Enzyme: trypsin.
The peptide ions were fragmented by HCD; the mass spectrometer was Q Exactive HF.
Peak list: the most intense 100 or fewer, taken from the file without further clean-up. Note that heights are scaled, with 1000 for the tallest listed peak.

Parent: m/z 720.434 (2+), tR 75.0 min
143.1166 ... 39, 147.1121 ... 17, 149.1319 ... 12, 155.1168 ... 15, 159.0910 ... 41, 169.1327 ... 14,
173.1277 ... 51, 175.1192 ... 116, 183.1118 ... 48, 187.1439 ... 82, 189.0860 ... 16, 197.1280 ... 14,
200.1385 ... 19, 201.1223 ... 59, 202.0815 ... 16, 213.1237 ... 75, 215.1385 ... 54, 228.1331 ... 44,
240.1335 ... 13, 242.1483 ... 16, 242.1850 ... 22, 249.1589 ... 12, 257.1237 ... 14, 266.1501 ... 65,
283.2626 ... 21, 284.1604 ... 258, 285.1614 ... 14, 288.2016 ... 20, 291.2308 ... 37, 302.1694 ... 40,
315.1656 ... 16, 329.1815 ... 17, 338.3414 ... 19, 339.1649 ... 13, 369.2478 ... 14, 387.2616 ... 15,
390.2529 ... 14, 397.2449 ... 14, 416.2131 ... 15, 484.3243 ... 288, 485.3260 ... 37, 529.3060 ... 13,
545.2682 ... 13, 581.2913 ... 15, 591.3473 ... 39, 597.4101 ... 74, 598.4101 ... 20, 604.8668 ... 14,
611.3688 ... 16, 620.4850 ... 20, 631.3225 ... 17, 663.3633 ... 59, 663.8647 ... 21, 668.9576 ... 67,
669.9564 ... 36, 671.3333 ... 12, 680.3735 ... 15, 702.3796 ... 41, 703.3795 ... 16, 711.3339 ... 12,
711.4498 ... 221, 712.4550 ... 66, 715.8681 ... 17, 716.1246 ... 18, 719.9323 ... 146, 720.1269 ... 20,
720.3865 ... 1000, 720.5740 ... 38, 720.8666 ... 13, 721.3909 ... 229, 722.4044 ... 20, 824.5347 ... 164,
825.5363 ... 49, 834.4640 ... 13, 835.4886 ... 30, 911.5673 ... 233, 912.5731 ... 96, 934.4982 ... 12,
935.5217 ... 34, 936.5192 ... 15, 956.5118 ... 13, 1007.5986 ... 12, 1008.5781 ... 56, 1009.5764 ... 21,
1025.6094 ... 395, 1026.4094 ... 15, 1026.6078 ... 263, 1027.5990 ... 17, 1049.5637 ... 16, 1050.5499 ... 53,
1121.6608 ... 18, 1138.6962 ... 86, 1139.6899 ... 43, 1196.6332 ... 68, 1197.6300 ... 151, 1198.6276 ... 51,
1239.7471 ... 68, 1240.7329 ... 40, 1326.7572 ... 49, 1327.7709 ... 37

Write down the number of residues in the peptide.
Peptide length = 13 residues.

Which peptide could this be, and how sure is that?
ISTLNSLNLPVLR
Match confidence: 99%

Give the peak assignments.
internal PV-28 169.1327 | a2 173.1277 | y1 175.1192 | b2-18 183.1118 | internal TL-28 187.1439 | internal ST 189.0860 | internal PV 197.1280 | internal LN-28 200.1385 | b2 201.1223 | internal NS 202.0815 | internal TL 215.1385 | internal LN 228.1331 | b3-18 284.1604 | b3-18+i 285.1614 | y2 288.2016 | b3 302.1694 | internal LNS 315.1656 | internal TLN 329.1815 | b4-18 397.2449 | internal STLN 416.2131 | y4 484.3243 | y4+i 485.3260 | b5 529.3060 | y5 597.4101 | y5+i 598.4101 | y11-18(2+) 611.3688 | y6 711.4498 | y6+i 712.4550 | y7 824.5347 | y7+i 825.5363 | y8 911.5673 | y8+i 912.5731 | y9-18 1007.5986 | y9-17 1008.5781 | y9-17+i 1009.5764 | y9 1025.6094 | y9+i 1026.6078 | y10-17 1121.6608 | y10 1138.6962 | y10+i 1139.6899 | y11 1239.7471 | y12 1326.7572 | y12+i 1327.7709

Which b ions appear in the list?
b2, b3 and b5.

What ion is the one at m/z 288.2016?
m/z 288.2016 is labelled y2, which refers to the last 2 residues (LR), charge 1+.

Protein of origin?
12S seed storage protein CRD (CRD, Q9ZWA9), residues 301 to 313 (not unique: other genes encoding it, 2).